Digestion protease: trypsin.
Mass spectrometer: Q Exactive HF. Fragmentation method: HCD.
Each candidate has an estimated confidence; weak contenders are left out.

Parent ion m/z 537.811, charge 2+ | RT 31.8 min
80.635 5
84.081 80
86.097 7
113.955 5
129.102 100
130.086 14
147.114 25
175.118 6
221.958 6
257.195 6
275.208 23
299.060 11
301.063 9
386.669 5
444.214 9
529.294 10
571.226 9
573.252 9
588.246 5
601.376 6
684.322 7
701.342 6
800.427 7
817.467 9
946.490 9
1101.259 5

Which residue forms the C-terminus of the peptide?
Lysine [K].

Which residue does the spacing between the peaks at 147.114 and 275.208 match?
The separation is 128.094, consistent with lysine (K) at residue mass 128.095.

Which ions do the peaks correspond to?
y1 +K (147.114), y2 +K (275.208), y7 (817.467), b6 (701.342), b7 +V (800.427), y1-H2O (129.102), y1-NH3 (130.086), y2-H2O (257.195), b5-NH3 (571.226), b6-NH3 (684.322), prec-NH3++ (529.294), Imm-K-NH3 (84.081), Imm-L/I (86.097)

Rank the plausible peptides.
KEDTNLVKK
Estimated confidence: 99%
Other candidates: none in contention

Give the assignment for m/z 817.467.
The signal at m/z 817.467 corresponds to y7, namely the last 7 residues (DTNLVKK), charge 1+.